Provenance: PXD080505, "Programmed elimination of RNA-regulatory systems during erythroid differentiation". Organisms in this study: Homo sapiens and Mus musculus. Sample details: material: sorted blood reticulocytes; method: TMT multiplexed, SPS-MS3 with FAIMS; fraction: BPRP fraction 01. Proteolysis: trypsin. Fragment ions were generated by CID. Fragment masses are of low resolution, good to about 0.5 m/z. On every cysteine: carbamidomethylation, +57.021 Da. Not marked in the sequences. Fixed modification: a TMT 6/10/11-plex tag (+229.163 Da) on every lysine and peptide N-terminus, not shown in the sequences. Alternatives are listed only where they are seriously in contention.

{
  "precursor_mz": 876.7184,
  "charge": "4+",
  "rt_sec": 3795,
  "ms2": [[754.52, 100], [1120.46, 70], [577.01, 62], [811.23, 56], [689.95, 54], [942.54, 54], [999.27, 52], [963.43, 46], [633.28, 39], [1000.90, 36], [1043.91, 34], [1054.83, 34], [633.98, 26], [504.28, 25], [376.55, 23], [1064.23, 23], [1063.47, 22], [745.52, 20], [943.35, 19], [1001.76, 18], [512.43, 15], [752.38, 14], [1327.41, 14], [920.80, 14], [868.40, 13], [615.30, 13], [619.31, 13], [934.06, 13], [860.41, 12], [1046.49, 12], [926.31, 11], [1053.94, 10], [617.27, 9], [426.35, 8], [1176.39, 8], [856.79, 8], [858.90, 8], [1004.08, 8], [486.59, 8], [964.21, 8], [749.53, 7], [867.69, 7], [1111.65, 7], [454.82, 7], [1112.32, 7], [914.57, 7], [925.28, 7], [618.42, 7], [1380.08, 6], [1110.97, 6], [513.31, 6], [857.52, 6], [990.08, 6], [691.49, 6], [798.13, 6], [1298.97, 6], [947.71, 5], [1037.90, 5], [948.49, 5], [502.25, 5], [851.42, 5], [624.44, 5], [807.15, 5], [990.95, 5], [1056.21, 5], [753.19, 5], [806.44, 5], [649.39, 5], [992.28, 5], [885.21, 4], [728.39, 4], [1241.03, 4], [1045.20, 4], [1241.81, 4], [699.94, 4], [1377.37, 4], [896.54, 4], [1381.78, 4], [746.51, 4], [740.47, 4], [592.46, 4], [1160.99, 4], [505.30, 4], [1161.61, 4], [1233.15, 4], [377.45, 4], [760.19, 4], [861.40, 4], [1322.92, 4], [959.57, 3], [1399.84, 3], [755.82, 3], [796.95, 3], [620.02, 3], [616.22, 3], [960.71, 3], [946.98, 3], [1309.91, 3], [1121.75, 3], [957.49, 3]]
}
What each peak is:
- 376.55: b5^2 or y1
- 426.35: b6^2
- 502.25: b3
- 504.28: y2
- 505.30: y2+i
- 512.43: b8^2
- 577.01: b9^2
- 615.30: b4
- 616.22: b4+i
- 617.27: y3
- 633.28: b10^2
- 689.95: b11^2
- 745.52: y4
- 746.51: y4+i
- 752.38: b5
- 753.19: b5+i
- 754.52: b12^2
- 811.23: b13^2
- 851.42: b6
- 860.41: y5
- 861.40: y5+i
- 868.40: b14^2
- 896.54: b15^2
- 920.80: b24^3
- 942.54: y15^2
- 959.57: y6
- 963.43: b25^3
- 999.27: y16^2
- 1000.90: b26^3
- 1004.08: b17^2
- 1046.49: y7
- 1053.94: b18^2
- 1063.47: y17^2
- 1120.46: y18^2
- 1176.39: y19^2
- 1327.41: y22^2
Peptide: QGSLHVGDEILEINGTNVTNHSVDQLQK
How sure: 0.99
Error: +0.7 ppm; Cleavages seen: 20 of 27; Measured neutral mass: 3502.844 Da; Order not fixed by the main ion series: Q1-S3, G7-D8, T16-N17, T19-H21, Q27-K28